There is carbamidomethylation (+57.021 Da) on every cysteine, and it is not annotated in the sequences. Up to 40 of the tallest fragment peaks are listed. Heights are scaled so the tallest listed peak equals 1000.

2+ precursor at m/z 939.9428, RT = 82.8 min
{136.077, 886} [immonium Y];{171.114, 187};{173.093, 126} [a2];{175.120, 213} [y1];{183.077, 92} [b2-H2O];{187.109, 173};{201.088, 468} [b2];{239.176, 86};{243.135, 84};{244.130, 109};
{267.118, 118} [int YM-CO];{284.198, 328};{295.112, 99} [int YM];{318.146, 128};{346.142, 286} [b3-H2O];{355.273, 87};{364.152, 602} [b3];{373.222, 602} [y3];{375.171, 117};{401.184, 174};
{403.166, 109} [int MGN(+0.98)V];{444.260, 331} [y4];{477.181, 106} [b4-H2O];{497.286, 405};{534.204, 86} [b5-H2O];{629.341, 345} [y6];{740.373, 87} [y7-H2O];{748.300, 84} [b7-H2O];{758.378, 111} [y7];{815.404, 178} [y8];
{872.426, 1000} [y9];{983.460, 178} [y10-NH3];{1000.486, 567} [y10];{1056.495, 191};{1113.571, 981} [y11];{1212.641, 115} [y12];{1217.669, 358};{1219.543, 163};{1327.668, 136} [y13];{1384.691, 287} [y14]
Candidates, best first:
* EAYMGN(+0.98)VLQGGEGQAPTR, 99%
Chemical formula: C78H123N23O29S | Theoretical neutral mass: 1877.8578 Da | Matched intensity: 76% | Bond coverage: 14 of 17

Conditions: The sample is from Homo sapiens. Conditions of this sample: method: Q Exactive, LC-MS/MS. Proteolysis: trypsin. The fragmentation method was HCD.